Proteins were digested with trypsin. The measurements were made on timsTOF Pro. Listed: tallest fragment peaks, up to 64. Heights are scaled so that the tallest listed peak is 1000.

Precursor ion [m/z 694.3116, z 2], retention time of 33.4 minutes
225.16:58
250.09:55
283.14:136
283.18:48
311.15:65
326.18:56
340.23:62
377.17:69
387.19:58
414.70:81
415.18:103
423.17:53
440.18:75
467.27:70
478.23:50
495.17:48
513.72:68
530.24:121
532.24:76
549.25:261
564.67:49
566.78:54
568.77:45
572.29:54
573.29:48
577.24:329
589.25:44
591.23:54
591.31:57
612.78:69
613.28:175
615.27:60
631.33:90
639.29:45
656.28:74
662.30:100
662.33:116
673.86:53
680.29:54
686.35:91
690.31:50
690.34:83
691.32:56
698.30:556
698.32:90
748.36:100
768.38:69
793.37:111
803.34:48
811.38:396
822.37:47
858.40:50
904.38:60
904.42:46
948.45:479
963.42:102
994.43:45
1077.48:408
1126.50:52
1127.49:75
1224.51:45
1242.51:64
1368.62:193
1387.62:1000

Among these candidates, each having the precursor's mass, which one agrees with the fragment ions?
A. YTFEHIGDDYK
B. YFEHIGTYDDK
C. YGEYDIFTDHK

Pick B, YFEHIGTYDDK.

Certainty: almost certain
Peak labels: 377.17 = y(3) | 698.30 = y(6) | 811.38 = y(7) | 948.45 = y(8) | 1077.48 = y(9) | 612.78 = y(10)(2+) | 440.18 = b(3) | 577.24 = b(4) | 690.34 = b(5) | 1126.50 = b(9) | 680.29 = y(6)-18 | 793.37 = y(7)-18 | 530.24 = y(9)-18(2+) | 283.14 = a(2) | 549.25 = a(4) | 1387.62 = precursor